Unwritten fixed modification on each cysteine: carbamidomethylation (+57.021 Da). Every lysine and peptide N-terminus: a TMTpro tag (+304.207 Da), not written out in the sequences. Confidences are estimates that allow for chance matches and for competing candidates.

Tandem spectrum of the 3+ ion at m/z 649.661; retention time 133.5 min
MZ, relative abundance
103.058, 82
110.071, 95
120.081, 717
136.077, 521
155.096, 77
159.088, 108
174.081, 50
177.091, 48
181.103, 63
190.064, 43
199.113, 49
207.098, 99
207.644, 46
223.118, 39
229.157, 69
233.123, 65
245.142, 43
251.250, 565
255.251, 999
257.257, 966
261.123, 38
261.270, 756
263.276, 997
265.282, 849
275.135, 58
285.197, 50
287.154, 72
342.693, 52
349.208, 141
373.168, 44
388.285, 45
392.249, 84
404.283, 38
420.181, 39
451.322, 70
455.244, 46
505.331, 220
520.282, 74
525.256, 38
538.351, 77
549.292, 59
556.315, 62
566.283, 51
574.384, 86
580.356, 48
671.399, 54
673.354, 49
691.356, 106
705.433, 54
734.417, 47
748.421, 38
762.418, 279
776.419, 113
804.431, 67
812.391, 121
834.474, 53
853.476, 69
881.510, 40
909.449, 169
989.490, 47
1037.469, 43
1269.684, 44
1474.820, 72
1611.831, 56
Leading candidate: SLPCFEPYEFTPR, 98%
Formula: C84[13C]7H132N18[15N]2O25S
Monoisotopic mass: 1945.9569 Da
Share of listed intensity explained: 22%
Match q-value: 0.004
Observed mass: 1945.961 Da
Identified fragments:
120.081  imm. F
136.077  imm. Y
762.418  b4
505.331  b2
909.449  y7
812.391  y6
574.384  a3
392.249  b1
520.282  y4
734.417  a4

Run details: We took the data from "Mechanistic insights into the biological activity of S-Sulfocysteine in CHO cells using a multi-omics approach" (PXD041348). Species of origin: Cricetulus griseus. Sample details: run type: fraction series; strain: CHO-K1 GS; material: cells; extract: tryptic peptides, high pH reversed-phase fraction; fraction: fraction 3. The digestion used trypsin. The spectra were recorded on timsTOF Pro.